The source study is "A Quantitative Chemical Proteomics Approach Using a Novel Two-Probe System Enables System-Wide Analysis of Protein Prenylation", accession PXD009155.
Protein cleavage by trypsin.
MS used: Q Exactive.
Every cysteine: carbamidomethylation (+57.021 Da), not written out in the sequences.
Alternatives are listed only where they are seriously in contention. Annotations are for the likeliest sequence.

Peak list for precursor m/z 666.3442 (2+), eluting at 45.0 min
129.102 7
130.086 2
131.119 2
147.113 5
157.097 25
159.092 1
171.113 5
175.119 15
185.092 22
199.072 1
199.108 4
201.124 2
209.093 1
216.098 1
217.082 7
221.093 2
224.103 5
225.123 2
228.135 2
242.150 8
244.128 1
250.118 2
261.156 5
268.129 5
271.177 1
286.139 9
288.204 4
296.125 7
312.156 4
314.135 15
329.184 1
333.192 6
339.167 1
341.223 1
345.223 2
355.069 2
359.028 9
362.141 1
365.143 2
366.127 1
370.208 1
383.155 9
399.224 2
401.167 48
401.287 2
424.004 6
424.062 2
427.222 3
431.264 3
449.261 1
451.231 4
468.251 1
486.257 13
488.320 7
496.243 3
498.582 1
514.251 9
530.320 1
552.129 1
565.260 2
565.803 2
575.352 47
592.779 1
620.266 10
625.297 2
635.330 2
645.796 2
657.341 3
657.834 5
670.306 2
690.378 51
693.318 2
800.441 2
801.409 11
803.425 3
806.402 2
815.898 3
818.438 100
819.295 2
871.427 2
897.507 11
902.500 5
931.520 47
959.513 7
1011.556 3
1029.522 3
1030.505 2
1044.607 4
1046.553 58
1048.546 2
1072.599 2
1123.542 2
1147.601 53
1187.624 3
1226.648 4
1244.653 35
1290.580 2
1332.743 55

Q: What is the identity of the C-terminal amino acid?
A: Arginine, symbol R.

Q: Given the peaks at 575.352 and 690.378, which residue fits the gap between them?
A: A difference of 115.026 is observed; it matches aspartate (D), residue mass 115.027.

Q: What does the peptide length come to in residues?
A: It contains 12 residues.

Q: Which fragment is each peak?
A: 175.119 is y1; 288.204 is y2; 401.287 is y3; 488.320 is y4; 575.352 is y5; 690.378 is y6; 818.438 is y7; 931.520 is y8; 1046.553 is y9; 1147.601 is y10; 1244.653 is y11; 185.092 is b2; 286.139 is b3; 401.167 is b4; 514.251 is b5; 271.177 is y2-NH3; 801.409 is y7-NH3; 1029.522 is y9-NH3; 1226.648 is y11-H2O; 268.129 is b3-H2O; 383.155 is b4-H2O; 496.243 is b5-H2O; 157.097 is a2; 486.257 is a5; 657.341 is parent-H2O 2+; 657.834 is parent-NH3 2+; 171.113 is PT-CO internal; 199.072 is TD-H2O internal; 199.108 is PT internal; 201.124 is SI internal; 217.082 is TD internal; 242.150 is IQ internal; 296.125 is PTD-H2O internal; 314.135 is PTD internal; 427.222 is PTDI internal; 670.306 is PTDIQD internal

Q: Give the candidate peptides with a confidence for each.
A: SPTDIQDSSIIR
Match probability: 99%

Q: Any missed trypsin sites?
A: Count: 0.

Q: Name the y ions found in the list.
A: y1, y2, y3, y4, y5, y6, y7, y8, y9, y10 and y11.

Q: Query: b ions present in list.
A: b2, b3, b4 and b5.